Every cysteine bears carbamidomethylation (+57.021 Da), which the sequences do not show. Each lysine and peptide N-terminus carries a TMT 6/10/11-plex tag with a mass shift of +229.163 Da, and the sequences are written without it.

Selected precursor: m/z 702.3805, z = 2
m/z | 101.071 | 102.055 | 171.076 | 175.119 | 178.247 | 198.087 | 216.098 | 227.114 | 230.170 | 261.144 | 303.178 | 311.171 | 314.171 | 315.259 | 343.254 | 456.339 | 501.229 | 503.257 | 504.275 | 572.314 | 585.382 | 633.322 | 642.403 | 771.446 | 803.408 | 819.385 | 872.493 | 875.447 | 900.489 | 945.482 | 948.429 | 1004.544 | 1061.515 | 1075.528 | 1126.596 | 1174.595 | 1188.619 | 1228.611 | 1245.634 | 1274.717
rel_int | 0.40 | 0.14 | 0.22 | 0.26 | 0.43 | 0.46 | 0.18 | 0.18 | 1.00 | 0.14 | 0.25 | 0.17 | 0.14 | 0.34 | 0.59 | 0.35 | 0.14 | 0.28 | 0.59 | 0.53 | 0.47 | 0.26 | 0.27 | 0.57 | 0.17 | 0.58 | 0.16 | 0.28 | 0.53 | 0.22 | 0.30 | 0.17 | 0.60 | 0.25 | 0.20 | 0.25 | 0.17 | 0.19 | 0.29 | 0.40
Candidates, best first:
  LLEGEESRLE 0.99
Calculated monoisotopic mass: 1402.7507 Da | Bonds covered: 7 of 9 | Taxon: Homo sapiens | Precursor neutral mass: 1402.746 Da | Residues the ladder does not order: S7-R8, L9-E10
Annotation: y2 261.144; y4 504.275; y5 633.322; y7 819.385; y8 948.429; y9 1061.515; b1 343.254; b2 456.339; b3 585.382; b4 642.403; b5 771.446; b6 900.489; b8++ 572.314; b8-NH3 1126.596; a1 315.259; a6 872.493; imm(E) 102.055; whole tag 230.170

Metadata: This one is from Homo sapiens. Experimental condition: material: secretome (cell culture supernatant). The proteins were cleaved with trypsin. Instrument for these spectra: Q Exactive.